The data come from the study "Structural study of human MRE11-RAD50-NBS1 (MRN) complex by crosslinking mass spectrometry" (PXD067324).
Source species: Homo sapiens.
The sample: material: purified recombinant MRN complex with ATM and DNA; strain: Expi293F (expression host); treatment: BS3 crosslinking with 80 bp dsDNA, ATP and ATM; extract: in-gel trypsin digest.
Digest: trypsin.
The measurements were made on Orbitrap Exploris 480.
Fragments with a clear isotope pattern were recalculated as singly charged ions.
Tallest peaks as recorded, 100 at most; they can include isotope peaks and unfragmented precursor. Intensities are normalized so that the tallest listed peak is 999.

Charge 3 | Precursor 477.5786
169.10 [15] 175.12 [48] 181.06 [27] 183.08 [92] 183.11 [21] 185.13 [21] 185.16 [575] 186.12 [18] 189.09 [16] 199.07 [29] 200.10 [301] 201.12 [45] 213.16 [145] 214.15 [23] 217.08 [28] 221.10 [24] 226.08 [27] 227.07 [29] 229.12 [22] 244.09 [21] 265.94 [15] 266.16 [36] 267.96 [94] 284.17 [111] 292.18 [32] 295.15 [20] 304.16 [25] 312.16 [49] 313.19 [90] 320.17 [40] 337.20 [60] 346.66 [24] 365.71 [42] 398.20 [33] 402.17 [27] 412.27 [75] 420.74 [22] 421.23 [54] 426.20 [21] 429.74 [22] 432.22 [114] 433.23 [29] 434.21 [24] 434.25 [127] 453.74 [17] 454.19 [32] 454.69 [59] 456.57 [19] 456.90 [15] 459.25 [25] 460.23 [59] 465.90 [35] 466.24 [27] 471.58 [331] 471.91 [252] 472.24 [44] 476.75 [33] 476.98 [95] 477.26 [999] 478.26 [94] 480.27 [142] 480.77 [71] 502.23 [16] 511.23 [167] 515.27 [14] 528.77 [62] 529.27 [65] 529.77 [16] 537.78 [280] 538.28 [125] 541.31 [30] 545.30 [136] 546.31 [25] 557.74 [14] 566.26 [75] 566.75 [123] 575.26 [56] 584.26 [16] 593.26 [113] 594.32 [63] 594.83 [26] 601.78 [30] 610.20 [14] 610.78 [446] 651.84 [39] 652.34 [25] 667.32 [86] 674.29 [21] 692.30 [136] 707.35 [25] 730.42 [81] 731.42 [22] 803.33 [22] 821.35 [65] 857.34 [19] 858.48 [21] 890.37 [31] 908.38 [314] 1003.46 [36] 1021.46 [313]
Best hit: QDIDTQK(+57.02)IQER (very likely)
Mods: carbamidomethylation on K7
Formula: C58H99N19O23
Calculated monoisotopic mass: 1429.7161 Da
Explained intensity: 28%
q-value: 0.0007
Protein: DNA repair protein RAD50 (RAD50, Q92878)
Taxon: Homo sapiens
Neutral mass: 1429.714 Da
Matched peaks:
ion	m/z
y(1) +R	175.12
y(2) +E	304.16
y(3) +Q	432.22
y(4) +I	545.30
y(5) +K(+57.02)	730.42
y(5)^2	365.71
y(6) +Q	858.48
y(6)^2	429.74
y(7)^2 +T	480.27
y(8)^2 +D	537.78
y(9)^2 +I	594.32
y(10)^2 +D	651.84
b(2) +QD	244.09
y(6)-H2O^2	420.74
y(6)-NH3^2	421.23
y(8)-H2O^2	528.77
y(8)-NH3^2	529.27
b(2)-H2O	226.08
b(2)-NH3	227.07
b(4)-H2O	454.19
p-H2O^3	471.58
y(3) isotope	433.23
p-H2O^3 isotope	471.91
p-H2O^3 2nd isotope	472.24
y(7)^2 isotope	480.77
y(8)-NH3^2 isotope	529.77
y(8)^2 isotope	538.28
y(4) isotope	546.31
y(9)^2 isotope	594.83
y(10)^2 isotope	652.34
y(5) isotope	731.42